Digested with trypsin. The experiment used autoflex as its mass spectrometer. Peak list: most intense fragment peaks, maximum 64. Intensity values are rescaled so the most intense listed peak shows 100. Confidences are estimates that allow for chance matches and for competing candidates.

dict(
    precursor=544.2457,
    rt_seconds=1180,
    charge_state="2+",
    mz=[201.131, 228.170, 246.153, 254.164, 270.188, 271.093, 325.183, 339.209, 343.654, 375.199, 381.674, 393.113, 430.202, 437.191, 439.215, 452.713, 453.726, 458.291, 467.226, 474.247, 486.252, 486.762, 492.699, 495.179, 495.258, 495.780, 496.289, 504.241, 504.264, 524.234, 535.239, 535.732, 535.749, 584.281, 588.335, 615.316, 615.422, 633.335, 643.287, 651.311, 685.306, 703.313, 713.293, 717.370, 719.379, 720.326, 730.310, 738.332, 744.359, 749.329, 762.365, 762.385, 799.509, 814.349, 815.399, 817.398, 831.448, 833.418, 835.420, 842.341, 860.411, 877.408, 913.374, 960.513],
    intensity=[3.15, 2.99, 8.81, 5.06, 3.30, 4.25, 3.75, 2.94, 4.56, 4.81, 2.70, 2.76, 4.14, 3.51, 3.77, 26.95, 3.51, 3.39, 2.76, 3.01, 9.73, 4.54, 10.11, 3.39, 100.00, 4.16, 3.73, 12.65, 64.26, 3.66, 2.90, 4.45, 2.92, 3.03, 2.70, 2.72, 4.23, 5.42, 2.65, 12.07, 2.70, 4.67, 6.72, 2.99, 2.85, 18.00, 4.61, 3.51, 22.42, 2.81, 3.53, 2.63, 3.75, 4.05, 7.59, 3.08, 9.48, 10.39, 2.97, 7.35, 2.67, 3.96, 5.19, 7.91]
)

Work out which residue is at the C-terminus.
The residue is arginine (R).

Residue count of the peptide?
Its length is 8 residues.

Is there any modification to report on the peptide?
Yes. The peptide carries the following: phosphorylation on S3.

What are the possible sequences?
IRS(ph)FEEAR (99%)

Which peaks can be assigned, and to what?
| m/z | ion |
|---|---|
| 246.153 | y2 |
| 270.188 | b2 |
| 339.209 | b3-98 |
| 375.199 | y3 |
| 437.191 | b3 |
| 495.258 | p-98(2+) |
| 504.241 | y4 |
| 535.239 | p-18(2+) |
| 535.732 | p-17(2+) |
| 615.316 | b5-98 |
| 651.311 | y5 |
| 685.306 | a5 |
| 713.293 | b5 |
| 720.326 | y6-98 |
| 744.359 | b6-98 |
| 814.349 | a6 |
| 815.399 | b7-98 |
| 842.341 | b6 |
| 913.374 | b7 |